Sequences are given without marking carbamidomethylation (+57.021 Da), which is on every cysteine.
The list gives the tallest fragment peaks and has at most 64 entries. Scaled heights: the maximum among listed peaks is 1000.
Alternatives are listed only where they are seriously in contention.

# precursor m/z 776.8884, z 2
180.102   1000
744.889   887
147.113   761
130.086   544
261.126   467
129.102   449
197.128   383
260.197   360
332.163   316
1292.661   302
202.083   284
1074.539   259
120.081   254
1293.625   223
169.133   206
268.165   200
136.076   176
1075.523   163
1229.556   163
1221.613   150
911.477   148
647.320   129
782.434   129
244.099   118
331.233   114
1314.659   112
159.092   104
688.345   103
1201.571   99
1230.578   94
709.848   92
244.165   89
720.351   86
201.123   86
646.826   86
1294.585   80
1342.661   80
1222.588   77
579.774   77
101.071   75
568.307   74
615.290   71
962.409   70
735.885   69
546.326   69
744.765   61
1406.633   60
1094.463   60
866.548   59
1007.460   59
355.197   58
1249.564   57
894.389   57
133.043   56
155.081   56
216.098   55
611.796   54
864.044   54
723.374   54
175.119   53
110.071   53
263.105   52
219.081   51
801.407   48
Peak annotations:
* 147.113 = y1
* 260.197 = y2
* 331.233 = y3
* 546.326 = y5
* 911.477 = y8
* 1074.539 = y9
* 1221.613 = y10
* 1292.661 = y11
* 646.826 = y11(2+)
* 720.351 = y12(2+)
* 261.126 = b2
* 332.163 = b3
* 1007.460 = b8
* 129.102 = y1-H2O
* 130.086 = y1-NH3
* 688.345 = y12-CH4SO(2+)
* 197.128 = b2-CH4SO
* 268.165 = b3-CH4SO
* 1342.661 = b12-CH4SO
* 744.889 = precursor-CH4SO(2+)
* 101.071 = Imm-Q
* 120.081 = Imm-F
* 136.076 = Imm-Y
Best candidate: LM(+15.99)AFYETISQAIK with a sodium ion in place of a proton (+21.982 Da) (unlocalised) [90%]
Measured neutral mass: 1551.762 Da

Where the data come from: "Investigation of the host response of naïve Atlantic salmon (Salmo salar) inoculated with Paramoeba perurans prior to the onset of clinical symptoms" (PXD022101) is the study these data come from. The specimen is from Salmo salar. Proteins were cut into peptides with trypsin. Mass spectrometer Q Exactive, fragmentation HCD.